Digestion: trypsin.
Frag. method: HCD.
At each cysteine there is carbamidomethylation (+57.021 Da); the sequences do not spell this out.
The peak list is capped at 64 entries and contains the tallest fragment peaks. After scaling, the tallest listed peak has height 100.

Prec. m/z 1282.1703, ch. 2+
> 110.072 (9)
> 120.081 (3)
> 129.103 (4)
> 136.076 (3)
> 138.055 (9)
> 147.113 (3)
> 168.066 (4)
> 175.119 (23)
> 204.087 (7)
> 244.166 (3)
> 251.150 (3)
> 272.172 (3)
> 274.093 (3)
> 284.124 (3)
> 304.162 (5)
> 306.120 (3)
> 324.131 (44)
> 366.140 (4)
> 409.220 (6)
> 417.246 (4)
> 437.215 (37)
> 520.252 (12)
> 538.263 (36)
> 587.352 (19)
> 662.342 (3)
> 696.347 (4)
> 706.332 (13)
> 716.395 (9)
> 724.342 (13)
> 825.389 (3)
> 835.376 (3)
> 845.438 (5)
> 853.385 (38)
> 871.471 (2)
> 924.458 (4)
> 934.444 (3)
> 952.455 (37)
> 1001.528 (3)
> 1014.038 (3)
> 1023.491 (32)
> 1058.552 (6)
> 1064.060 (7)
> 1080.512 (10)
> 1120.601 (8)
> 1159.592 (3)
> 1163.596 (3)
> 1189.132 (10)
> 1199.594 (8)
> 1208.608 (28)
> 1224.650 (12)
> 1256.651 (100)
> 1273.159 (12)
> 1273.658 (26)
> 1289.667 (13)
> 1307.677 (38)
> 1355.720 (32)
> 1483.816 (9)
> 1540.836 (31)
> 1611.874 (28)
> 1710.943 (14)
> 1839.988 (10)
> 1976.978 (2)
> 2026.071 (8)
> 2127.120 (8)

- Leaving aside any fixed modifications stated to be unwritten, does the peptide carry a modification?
  No, none to report.

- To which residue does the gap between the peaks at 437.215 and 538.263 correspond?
  The residue mass of threonine (T) is 101.048, which matches the gap of 101.048.

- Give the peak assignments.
  175.119 is y1 | 304.162 is y2 | 417.246 is y3 | 587.352 is y5 | 716.395 is y6 | 845.438 is y7 | 1001.528 is y9 | 1058.552 is y10 | 1159.592 is y11 | 1256.651 is y12 | 1355.720 is y13 | 1483.816 is y14 | 1540.836 is y15 | 1611.874 is y16 | 1710.943 is y17 | 1839.988 is y18 | 2026.071 is y19 | 2127.120 is y20 | 1064.060 is y20²⁺ | 1120.601 is y21²⁺ | 1189.132 is y22²⁺ | 1224.650 is y23²⁺ | 324.131 is b3 | 437.215 is b4 | 538.263 is b5 | 724.342 is b6 | 853.385 is b7 | 952.455 is b8 | 1023.491 is b9 | 1080.512 is b10 | 1208.608 is b11 | 1307.677 is b12 | 1976.978 is b19 | 306.120 is b3-H2O | 520.252 is b5-H2O | 706.332 is b6-H2O | 835.376 is b7-H2O | 934.444 is b8-H2O | 1289.667 is b12-H2O | 409.220 is a4 | 696.347 is a6 | 825.389 is a7 | 924.458 is a8 | 1273.159 is prec-H2O²⁺ | 1273.658 is prec-NH3²⁺ | 251.150 is internal-HL | 110.072 is Imm-H

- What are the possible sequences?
  DAHLTWEVAGKVPTGGVEEGLLER
Chance of being right: 99%
Other contenders: none found

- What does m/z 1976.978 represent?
  m/z 1976.978, ion b19, the first 19 residues (DAHLTWEVAGKVPTGGVEE), charge 1+.